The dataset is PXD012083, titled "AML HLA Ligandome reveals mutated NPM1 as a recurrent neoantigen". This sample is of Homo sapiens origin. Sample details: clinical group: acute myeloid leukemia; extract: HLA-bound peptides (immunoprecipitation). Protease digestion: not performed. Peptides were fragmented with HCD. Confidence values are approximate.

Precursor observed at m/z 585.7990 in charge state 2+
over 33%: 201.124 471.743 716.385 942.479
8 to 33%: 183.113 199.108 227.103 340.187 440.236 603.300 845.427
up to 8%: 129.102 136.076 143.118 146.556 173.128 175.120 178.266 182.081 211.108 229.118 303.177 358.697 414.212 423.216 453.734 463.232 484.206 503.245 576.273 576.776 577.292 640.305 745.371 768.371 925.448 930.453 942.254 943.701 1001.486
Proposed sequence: EVPELYHQR, probability 99%
PTMs: none
Theoretical neutral mass: 1169.5829 Da
Precursor error: +0.4 ppm
Source protein: KIF-binding protein (KIFBP, Q96EK5)
Position in protein: 298-306
Taxon: Homo sapiens
What each peak is: 471.743 (y7++), 942.479 (y7), 201.124 (a2), 716.385 (y5), 227.103 (internal PE), 845.427 (y6), 603.300 (y4), 440.236 (y3), 199.108 (internal PE-CO), 340.187 (internal PEL), 229.118 (b2), 303.177 (y2), 423.216 (y6++), 577.292 (p-NH3++), 358.697 (y5++), 463.232 (y7-NH3++), 175.120 (y1), 925.448 (y7-NH3), 211.108 (b2-H2O), 414.212 (y6-H2O++), 768.371 (internal PELYHQ), 640.305 (internal PELYH), 136.076 (Imm-Y)